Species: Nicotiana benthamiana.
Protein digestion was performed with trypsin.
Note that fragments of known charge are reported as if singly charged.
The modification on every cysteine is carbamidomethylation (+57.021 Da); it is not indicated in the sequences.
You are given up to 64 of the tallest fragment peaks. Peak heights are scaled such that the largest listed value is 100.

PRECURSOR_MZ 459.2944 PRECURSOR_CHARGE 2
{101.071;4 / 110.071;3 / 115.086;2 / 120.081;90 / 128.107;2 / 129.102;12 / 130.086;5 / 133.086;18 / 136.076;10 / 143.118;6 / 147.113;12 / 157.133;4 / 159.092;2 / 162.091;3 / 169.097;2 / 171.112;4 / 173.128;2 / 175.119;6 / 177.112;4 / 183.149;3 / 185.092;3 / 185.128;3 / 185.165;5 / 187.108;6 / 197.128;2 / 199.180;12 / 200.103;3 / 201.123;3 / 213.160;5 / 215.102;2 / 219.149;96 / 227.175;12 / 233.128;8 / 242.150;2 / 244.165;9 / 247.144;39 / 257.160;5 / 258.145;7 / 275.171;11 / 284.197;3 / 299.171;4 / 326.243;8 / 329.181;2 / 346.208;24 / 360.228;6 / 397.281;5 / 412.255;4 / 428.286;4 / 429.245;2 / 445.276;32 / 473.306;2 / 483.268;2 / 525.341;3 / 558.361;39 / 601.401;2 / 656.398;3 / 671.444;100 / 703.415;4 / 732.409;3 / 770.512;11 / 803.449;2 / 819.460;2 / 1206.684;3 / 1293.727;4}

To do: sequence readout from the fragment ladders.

The neutral mass is 916.574 Da for the 2+ precursor at m/z 459.2944.

y series | from C-terminus | start H2O + H+ (19.018):
y1 147.113: +128.095 = K
y2 275.171: +128.058 = Q
y3 346.208: +71.037 = A
y4 445.276: +99.068 = V
y5 558.361: +113.085 = L/I
y6 671.444: +113.083 = L/I
y7 770.512: +99.068 = V
Delta (MH+ - last y): 147.07 = F

Reading from the N-terminal end, the b series starts at a proton (1.007):
b2 247.144: +246.137 = maybe F + V; order not shown
b3 360.228: +113.084 = L/I

The peptide comes out as FVIIVAQK, calculated mass 916.575 Da. The steps do not tell L from I, so the letters chosen there are not shown by the ladders.

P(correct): 99%
Peaks accounted for: 101.071 -> immonium Q, 120.081 -> immonium F, 129.102 -> y1-H2O, 130.086 -> y1-NH3, 143.118 -> int VA-CO, 147.113 -> y1, 171.112 -> int VA, 185.165 -> int VI-CO, 199.180 -> int II-CO, 200.103 -> int AQ, 213.160 -> int VI, 219.149 -> a2, 227.175 -> int II, 247.144 -> b2, 257.160 -> y2-H2O, 258.145 -> y2-NH3, 275.171 -> y2, 284.197 -> int IVA, 299.171 -> int VAQ, 326.243 -> int VII, 329.181 -> y3-NH3, 346.208 -> y3, 360.228 -> b3, 397.281 -> int IIVA, 412.255 -> int IVAQ, 445.276 -> y4, 558.361 -> y5, 671.444 -> y6, 770.512 -> y7